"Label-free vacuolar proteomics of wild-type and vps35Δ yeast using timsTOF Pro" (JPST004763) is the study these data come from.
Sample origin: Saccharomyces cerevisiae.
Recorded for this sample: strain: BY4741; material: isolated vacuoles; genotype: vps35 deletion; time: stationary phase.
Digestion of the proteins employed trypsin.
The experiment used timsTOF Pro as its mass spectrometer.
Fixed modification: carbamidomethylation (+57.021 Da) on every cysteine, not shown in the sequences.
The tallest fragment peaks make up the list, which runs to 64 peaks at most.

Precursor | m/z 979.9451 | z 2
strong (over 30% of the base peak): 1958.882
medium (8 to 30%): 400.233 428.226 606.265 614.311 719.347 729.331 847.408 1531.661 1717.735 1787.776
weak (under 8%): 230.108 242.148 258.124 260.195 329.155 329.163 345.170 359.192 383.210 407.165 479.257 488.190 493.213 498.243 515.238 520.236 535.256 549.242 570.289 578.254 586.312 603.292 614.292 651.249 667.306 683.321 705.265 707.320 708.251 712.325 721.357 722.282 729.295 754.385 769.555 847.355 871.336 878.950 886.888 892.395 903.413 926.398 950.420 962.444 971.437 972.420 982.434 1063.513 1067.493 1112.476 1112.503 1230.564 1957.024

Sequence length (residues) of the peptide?
17 residues.

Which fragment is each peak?
y5 549.24
y6 606.27
y7 719.35
y8 847.41
y10 1067.49
y11 1230.56
y13 1531.66
y14 1717.74
b3 242.15
b4 428.23
b5 614.31
b6 729.33
b7 892.40
b9 1112.48
a4 400.23
a5 586.31
p-NH3 2+ 971.44
p 1958.88
int WWD 488.19
int AAWW 515.24
int WWDY 651.25

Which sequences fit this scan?
VAAWWDYGYQIGGMADR
Match probability: 99%

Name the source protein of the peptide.
Dolichyl-diphosphooligosaccharide--protein glycosyltransferase subunit STT3 (STT3, P39007), residues 513 to 529.

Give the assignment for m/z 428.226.
m/z 428.226 is due to b4, that is, the first 4 residues (VAAW), charge 1+.

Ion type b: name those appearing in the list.
b3, b4, b5, b6, b7 and b9.